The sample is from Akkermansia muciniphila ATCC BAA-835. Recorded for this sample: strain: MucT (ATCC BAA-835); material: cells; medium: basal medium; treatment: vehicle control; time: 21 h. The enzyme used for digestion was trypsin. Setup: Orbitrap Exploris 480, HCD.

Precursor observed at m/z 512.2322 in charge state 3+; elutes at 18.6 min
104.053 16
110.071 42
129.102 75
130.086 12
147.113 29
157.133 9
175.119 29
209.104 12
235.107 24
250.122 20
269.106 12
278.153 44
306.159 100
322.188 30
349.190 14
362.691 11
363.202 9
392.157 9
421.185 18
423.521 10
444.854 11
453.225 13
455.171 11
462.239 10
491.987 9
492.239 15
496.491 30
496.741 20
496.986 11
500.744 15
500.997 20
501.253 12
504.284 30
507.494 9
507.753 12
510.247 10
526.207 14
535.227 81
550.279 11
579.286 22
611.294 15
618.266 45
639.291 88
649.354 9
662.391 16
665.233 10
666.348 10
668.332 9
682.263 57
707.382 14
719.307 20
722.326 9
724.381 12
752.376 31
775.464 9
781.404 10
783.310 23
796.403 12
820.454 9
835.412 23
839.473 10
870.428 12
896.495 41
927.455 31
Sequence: IAHMGELTM(ox)NDMR 99%
Modified residues: oxidation on M9
Calculated monoisotopic mass: 1533.6738 Da
Explained intensity: 50%
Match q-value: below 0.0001
Protein: Alanine--glyoxylate transaminase (Amuc_0703, B2UQ05)
Measured neutral mass: 1533.675 Da
Peak identities: 175.119 = y1+, 306.159 = y2+, 421.185 = y3+, 535.227 = y4+, 682.263 = y5+, 783.310 = y6+, 392.157 = y6++, 322.188 = b3+, 453.225 = b4+, 510.247 = b5+, 639.291 = b6+, 752.376 = b7+, 618.266 = y5-CH4SO+, 665.233 = y5-NH3+, 492.239 = b5-H2O+, 835.412 = b8-H2O+, 157.133 = a2+, 611.294 = a6+, 724.381 = a7+, 209.104 = internal AH, 269.106 = internal HM, 455.171 = internal HMGE, 104.053 = immonium M, 110.071 = immonium H
Looks chimeric with: KGTLYVICK, charge 2, m/z 512.80; its peaks: 147.113 = y1+, 250.122 = y2+, 363.202 = y3+, 775.464 = b7+, 839.473 = y7+, 896.495 = y8+